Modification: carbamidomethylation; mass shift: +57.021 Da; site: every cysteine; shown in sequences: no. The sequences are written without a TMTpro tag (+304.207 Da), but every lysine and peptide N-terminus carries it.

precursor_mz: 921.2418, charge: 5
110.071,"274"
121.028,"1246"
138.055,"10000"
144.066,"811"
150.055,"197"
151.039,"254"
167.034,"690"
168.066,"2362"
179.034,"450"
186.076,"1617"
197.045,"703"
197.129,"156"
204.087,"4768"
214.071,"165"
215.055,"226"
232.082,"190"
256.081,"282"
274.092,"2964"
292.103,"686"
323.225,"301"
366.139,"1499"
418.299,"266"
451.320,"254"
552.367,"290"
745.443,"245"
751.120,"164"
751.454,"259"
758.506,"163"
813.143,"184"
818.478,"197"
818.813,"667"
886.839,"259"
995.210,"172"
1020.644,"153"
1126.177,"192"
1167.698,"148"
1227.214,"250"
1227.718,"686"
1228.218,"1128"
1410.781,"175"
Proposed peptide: no reliable match
Neutral mass: 4601.173 Da

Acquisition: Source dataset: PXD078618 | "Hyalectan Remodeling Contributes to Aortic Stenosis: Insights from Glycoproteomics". The origin of the sample is Homo sapiens. The sample: material: aortic valve leaflet; extract: guanidine HCl extract, glycopeptide enriched (HILIC-Z); multiplexed groups: control valve, noncalcified and calcified regions of diseased valve, pooled reference. The peptides result from digestion with trypsin. Acquired on Orbitrap Ascend with HCD.